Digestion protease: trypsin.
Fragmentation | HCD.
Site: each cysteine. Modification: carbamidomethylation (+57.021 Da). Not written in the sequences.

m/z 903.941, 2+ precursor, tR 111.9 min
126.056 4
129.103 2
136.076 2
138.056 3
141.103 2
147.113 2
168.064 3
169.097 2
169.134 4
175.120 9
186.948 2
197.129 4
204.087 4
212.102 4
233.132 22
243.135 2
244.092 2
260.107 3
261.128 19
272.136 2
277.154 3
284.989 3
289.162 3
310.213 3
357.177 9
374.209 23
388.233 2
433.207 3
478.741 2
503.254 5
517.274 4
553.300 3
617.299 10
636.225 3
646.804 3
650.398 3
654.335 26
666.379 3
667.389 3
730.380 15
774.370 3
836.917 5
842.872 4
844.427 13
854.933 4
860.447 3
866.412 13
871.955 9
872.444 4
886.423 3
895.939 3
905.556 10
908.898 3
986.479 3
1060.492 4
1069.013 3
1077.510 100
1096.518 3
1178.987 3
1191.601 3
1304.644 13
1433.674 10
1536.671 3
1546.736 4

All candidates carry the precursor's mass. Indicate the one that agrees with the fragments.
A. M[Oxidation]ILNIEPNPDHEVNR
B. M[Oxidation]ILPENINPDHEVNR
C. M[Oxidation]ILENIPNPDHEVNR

(C)
The number of matched b and y ions is 12 for A, 10 for B and 14 for C.

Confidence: 99%
Labelled peaks: 175.120 (y1); 289.162 (y2); 388.233 (y3); 517.274 (y4); 654.335 (y5); 866.412 (y7); 1077.510 (y9); 1304.644 (y11); 1433.674 (y12); 261.128 (b2); 374.209 (b3); 503.254 (b4); 617.299 (b5); 730.380 (b6); 272.136 (y2-17); 1060.492 (y9-17); 197.129 (b2-64); 310.213 (b3-64); 553.300 (b5-64); 666.379 (b6-64); 233.132 (a2); 212.102 (int PN); 243.135 (int LE); 244.092 (int EN); 357.177 (int LEN)